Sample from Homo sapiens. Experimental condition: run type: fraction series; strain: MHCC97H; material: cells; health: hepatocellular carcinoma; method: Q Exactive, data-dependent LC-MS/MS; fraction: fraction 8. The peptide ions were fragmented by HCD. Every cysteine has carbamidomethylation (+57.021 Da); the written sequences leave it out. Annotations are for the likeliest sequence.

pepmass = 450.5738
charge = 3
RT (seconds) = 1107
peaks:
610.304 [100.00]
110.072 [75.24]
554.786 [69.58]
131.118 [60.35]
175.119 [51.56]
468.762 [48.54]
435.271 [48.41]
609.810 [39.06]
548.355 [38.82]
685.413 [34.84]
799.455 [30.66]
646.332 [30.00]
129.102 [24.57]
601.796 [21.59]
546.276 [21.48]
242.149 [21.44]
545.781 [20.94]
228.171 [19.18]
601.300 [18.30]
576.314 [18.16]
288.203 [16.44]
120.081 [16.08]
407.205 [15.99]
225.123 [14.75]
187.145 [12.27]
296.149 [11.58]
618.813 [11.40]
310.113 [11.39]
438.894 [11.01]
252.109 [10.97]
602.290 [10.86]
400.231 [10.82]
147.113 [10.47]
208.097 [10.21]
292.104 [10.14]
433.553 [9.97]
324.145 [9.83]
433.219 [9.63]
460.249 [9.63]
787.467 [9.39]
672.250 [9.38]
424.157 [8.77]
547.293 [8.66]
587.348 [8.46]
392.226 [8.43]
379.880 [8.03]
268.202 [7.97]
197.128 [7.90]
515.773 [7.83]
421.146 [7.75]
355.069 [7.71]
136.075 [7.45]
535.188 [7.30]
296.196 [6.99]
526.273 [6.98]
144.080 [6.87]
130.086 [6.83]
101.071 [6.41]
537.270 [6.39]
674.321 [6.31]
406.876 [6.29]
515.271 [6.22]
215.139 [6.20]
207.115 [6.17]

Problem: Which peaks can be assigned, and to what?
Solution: 175.119 [y1], 288.203 [y2], 435.271 [y3], 548.355 [y4], 685.413 [y5], 799.455 [y6], 400.231 [y6^2], 468.762 [y7^2], 526.273 [y8^2], 554.786 [y9^2], 618.813 [y10^2], 242.149 [b2], 460.249 [y7-17^2], 545.781 [y9-18^2], 546.276 [y9-17^2], 609.810 [y10-18^2], 610.304 [y10-17^2], 225.123 [b2-17], 324.145 [b6-18^2], 252.109 [internal HN], 310.113 [internal GDH], 424.157 [internal GDHN], 101.071 [Imm-Q], 110.072 [Imm-H], 120.081 [Imm-F]

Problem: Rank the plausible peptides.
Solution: LQGDHNHLFIR - 0.99

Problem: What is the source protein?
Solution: RNA polymerase-associated protein LEO1 (LEO1, Q8WVC0), residues 464 to 474.

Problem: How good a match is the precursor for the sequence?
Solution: Since the calculated m/z is 450.5739, the error works out to -0.3 ppm.